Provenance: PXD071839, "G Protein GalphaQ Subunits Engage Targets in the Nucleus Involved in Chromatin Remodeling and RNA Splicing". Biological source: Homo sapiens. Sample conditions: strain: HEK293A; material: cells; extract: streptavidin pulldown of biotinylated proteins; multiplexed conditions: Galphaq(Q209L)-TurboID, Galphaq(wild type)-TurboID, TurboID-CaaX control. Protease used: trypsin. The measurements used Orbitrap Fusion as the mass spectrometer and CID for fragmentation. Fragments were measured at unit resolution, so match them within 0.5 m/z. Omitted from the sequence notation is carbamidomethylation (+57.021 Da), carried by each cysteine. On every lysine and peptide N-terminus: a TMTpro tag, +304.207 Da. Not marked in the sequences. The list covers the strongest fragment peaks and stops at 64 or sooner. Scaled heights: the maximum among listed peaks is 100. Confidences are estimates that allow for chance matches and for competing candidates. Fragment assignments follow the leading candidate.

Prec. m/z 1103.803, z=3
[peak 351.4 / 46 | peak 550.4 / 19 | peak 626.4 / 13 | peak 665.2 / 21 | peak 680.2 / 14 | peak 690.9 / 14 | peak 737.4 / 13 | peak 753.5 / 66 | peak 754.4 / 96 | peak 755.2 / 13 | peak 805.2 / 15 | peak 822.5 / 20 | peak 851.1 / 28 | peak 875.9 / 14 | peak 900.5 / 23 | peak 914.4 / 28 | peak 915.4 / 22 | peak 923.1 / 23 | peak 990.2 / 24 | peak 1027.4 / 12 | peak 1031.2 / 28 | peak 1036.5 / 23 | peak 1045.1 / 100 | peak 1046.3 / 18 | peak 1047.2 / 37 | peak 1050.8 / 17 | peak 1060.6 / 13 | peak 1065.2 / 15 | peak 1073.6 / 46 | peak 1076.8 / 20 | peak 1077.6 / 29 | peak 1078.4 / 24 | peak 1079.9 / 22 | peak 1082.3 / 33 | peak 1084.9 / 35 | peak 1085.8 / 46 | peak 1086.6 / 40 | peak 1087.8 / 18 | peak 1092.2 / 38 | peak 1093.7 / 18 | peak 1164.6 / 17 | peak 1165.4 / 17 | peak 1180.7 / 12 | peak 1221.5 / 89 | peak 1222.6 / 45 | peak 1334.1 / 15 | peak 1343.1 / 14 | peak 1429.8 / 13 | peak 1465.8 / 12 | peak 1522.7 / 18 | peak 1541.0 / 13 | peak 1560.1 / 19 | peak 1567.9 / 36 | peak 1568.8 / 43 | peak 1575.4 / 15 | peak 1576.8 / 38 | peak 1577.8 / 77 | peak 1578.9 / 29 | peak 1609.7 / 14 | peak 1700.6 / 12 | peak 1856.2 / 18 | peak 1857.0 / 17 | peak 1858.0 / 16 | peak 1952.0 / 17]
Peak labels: 1045.1 b23++ | 1221.5 y13+ | 1073.6 b24++ | 1222.6 y13+ iso1 | 1567.9 b35++ | 1077.6 y11+ | 851.1 y20++ | 914.4 y10+ | 1078.4 y11+ iso1 | 900.5 b7+ | 923.1 y22++ | 1076.8 y25++ | 822.5 y19++ | 1522.7 b15+ | 1952.0 b22+ | 1164.6 y12+ | 1609.7 b16+ | 680.2 y14++ | 626.4 y6+ | 737.4 b6+ | 1429.8 b32++ | 1700.6 y20+ | 1465.8 b14+ or y35-H2O++
Candidate: GSGGSSYGSGGGSYGSGGGGGGHGSYGSGSSSGGYR
Probability: 0.90
Other contenders: -
Modifications: only the fixed ones; Matched intensity: 37%; Bonds covered: 15 of 35; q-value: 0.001; From protein: Keratin, type II cytoskeletal 1 (KRT1, P04264); Protein positions: 553-588; Protein's organism: Homo sapiens; Peptide ends: one end was not made by the enzyme